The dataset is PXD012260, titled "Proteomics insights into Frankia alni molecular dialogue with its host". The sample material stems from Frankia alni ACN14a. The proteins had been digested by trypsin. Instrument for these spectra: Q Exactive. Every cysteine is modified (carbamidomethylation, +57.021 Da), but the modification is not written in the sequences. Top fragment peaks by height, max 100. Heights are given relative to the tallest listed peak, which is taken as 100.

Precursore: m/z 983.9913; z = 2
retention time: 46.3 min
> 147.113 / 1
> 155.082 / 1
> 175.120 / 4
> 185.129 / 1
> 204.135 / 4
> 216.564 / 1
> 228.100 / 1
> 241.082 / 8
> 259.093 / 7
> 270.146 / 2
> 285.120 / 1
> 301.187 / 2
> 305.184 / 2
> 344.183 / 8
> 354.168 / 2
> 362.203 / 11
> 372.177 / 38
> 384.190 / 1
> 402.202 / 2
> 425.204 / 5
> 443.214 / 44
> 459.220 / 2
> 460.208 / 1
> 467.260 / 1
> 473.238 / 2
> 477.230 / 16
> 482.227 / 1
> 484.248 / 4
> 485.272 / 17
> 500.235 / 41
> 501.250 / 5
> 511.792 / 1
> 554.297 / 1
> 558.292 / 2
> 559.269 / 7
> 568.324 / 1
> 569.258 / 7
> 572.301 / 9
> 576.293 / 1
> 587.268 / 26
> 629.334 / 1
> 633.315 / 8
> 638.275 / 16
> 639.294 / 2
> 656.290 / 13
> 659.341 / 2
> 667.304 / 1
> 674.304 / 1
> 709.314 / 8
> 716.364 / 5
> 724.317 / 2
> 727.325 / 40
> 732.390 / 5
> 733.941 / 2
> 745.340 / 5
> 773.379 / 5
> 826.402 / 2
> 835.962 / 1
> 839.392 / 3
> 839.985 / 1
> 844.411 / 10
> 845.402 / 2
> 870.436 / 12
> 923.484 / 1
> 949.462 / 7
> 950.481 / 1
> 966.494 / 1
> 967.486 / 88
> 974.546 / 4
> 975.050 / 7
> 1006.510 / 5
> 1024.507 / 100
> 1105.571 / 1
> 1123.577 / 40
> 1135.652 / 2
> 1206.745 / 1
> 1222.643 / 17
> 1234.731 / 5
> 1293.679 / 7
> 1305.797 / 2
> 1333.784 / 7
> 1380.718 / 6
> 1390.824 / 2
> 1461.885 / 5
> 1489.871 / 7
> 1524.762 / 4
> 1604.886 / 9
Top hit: [Acetyl]-SELAGSSAVVGPPGGSSPSGPK - confident, 99%
Calculated monoisotopic mass: 1965.9643 Da
Precursor error: +1.9 ppm
Bond coverage: 18 of 21
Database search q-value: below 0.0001
From protein: Adenosine deaminase (FRAAL1027, Q0RRX3)
Location: 2-23
Order not shown by the fragments: S1-E2, P18-S19, G20-P21
Fragment assignments:
1024.507 y12
967.486 y11
443.214 b4
500.235 b5
727.325 b8-H2O
1123.577 y13
372.177 b3
587.268 b6
1222.643 y14
485.272 y5
656.290 b7-H2O
870.436 y10
844.411 b9
572.301 y6
241.082 b2-H2O
344.183 a3
1293.679 y15
559.269 a6
569.258 b6-H2O
259.093 b2
1380.718 y16
773.379 y9
425.204 b4-H2O
716.364 y8
745.340 b8
484.248 y11++
1524.762 y18
826.402 b9-H2O
354.168 b3-H2O
659.341 y7
301.187 y3
482.227 b5-H2O
1105.571 y13-H2O
467.260 y5-H2O
147.113 y1
185.129 internal LA
155.082 internal GP
554.297 y6-H2O
674.304 b7